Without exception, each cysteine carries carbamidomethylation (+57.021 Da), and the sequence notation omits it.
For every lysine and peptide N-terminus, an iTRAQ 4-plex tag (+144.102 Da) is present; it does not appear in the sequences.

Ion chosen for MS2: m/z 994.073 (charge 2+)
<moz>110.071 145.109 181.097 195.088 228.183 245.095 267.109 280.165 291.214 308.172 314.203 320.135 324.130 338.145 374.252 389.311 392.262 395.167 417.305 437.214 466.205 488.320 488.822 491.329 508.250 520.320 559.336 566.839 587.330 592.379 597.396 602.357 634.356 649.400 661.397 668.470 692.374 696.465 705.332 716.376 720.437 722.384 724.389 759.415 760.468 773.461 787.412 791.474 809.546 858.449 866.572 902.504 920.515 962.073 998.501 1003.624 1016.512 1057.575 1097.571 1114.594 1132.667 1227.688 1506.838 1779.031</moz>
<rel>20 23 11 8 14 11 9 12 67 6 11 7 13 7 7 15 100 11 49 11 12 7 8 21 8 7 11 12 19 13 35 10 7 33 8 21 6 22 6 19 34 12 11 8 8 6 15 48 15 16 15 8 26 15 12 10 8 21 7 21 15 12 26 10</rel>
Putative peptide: KPM[Oxidation]VLGHEAAGTVTK 0.99
Modifications: oxidation on M3 | Matched intensity: 73% | Protein match: Sorbitol dehydrogenase (Sord, Q64442) | Location: 64-78 | Order not fixed by the main ion series: P2-M3
Assigned peaks: imm H 110.071 | cleaved tag 145.109 | int GH 195.088 | int PM[Oxidation] 245.095 | int HE 267.109 | y1 291.214 | int LGH 308.172 | int HEA-H2O 320.135 | int GHE 324.130 | int HEA 338.145 | y2-H2O 374.252 | a1 389.311 | y2 392.262 | int GHEA 395.167 | b1 417.305 | int LGHE 437.214 | y3 491.329 | y4 592.379 | b3-CH4SO 597.396 | b9++ 634.356 | y5 649.400 | b3 661.397 | b4-CH4SO 696.465 | y6 720.437 | b4 760.468 | y7-H2O 773.461 | y7 791.474 | b5-CH4SO 809.546 | b6-CH4SO 866.572 | y8-H2O 902.504 | y8 920.515 | precursor-CH4SO++ 962.073 | b7-CH4SO 1003.624 | y9 1057.575 | y10-NH3 1097.571 | y10 1114.594 | b8-CH4SO 1132.667 | y11 1227.688 | y14-CH4SO 1506.838

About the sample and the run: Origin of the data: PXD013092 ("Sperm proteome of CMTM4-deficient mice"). The sample was obtained from Mus musculus. Recorded for this sample: material: sperm; itraq mix: Cmtm4 knockout and wild type. Cleavage enzyme: trypsin. Measurements were performed with Q Exactive as the instrument.